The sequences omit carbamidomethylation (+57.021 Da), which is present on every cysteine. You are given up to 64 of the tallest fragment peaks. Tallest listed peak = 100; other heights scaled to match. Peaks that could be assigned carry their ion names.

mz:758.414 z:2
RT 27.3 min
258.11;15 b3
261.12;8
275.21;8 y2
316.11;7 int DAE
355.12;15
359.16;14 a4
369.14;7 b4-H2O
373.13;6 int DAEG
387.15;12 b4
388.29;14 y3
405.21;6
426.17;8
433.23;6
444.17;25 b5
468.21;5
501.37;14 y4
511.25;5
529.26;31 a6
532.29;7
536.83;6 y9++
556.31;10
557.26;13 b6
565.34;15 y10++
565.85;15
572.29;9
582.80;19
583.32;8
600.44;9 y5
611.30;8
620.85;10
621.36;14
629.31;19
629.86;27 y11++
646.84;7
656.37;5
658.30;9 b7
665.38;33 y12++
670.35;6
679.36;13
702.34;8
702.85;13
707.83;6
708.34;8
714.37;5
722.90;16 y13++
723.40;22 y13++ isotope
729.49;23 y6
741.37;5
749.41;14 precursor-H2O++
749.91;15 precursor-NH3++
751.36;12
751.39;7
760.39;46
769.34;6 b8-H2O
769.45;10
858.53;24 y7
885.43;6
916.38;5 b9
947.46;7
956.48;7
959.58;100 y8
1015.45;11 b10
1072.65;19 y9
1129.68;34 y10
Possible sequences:
- ADAEGITEEVIIKK: 99%
Mods: none; Chemical formula: C66H114N16O24; Cleavages seen: 12 of 13; Measured neutral mass: 1514.813 Da; Stretches of unproven order: none

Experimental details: The sample was taken from Flavobacterium sp. F52. Sample details: strain: DSM2064 (UW101); material: whole cells; medium: minimal A medium with xyloglucan. enzyme=trypsin. MS instrument: Orbitrap Fusion.